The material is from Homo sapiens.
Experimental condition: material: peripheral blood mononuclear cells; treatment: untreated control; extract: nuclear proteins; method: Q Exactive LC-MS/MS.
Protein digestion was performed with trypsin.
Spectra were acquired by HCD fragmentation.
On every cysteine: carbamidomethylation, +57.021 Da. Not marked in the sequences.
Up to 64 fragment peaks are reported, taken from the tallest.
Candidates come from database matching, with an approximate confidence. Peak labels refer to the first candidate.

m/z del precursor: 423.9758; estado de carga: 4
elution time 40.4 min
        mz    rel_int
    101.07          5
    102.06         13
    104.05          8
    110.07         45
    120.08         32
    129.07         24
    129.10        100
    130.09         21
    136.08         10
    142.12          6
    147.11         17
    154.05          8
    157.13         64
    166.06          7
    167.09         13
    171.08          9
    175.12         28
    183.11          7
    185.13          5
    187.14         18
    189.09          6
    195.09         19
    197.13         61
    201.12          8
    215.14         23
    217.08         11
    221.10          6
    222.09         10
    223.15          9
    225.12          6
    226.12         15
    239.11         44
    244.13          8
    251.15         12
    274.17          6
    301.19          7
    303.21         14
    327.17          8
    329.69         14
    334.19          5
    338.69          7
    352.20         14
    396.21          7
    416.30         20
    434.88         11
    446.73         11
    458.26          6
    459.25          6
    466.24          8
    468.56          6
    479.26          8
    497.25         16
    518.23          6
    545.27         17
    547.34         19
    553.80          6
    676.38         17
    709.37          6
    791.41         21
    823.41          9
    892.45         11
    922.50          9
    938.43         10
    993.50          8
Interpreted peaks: 175.12 is y_1 +R, 303.21 is y_2 +K, 416.30 is y_3 +I, 547.34 is y_4 +M, 274.17 is y_4(2+), 676.38 is y_5 +E, 338.69 is y_5(2+), 791.41 is y_6 +D, 396.21 is y_6(2+), 892.45 is y_7 +T, 446.73 is y_7(2+), 993.50 is y_8 +T, 497.25 is y_8(2+), 553.80 is y_9(2+) +I, 329.69 is y_5-18(2+), 225.12 is b_2-18, 102.06 is a_1, 215.14 is a_2, 458.26 is int. ITDK, 104.05 is imm(M)
Top candidate: EITDKITTDEMIKR (99%)
Chemical formula: C71H125N19O26S | Calculated monoisotopic mass: 1691.8764 Da | Mass error: -1.4 ppm | Bond coverage: 9 of 13 | Protein match: Sister chromatid cohesion protein PDS5 homolog A (PDS5A, Q29RF7) | Location: 31-44